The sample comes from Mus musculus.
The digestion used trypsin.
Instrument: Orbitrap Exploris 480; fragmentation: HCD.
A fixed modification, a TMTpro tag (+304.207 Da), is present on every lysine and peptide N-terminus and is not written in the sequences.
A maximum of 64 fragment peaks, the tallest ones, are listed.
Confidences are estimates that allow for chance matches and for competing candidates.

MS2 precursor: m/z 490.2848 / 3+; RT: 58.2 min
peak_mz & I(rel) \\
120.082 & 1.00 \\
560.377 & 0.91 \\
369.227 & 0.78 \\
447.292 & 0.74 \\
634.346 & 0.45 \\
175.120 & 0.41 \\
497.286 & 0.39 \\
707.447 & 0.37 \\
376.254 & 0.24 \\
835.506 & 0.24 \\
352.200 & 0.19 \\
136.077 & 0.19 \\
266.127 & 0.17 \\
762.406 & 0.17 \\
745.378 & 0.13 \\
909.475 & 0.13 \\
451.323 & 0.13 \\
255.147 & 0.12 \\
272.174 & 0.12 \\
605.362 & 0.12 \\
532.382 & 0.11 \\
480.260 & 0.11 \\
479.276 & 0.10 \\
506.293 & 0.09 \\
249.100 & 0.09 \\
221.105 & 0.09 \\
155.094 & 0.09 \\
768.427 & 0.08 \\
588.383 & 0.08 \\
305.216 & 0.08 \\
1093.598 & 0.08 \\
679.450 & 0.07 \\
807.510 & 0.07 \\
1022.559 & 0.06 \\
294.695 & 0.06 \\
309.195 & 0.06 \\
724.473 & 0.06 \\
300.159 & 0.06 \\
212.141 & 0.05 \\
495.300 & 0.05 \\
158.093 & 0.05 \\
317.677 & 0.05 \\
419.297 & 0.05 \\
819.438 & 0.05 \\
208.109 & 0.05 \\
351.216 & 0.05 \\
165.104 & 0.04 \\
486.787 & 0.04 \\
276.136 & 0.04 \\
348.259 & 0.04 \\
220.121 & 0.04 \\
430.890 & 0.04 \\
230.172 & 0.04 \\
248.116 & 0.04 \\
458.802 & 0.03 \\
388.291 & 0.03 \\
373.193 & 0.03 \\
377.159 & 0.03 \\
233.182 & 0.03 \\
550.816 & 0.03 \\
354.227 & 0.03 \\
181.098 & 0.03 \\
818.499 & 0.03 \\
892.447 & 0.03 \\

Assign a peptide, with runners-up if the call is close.
AALFQHQPPR
Match probability: 0.99

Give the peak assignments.
120.082: imm F, 158.093: y1-NH3, 175.120: y1, 255.147: y2-NH3, 266.127: int. QH, 272.174: y2, 276.136: int. FQ, 305.216: tag ion, 317.677: y5^2, 348.259: a1, 351.216: y3-H2O, 352.200: y3-NH3, 369.227: y3, 373.193: y6-NH3^2, 376.254: b1, 419.297: a2, 447.292: b2, 479.276: y4-H2O, 480.260: y4-NH3, 486.787: b6^2, 497.286: y4, 532.382: a3, 550.816: b7^2, 560.377: b3, 634.346: y5, 679.450: a4, 707.447: b4, 745.378: y6-NH3, 762.406: y6, 807.510: a5, 835.506: b5, 892.447: y7-NH3, 909.475: y7, 1022.559: y8, 1093.598: y9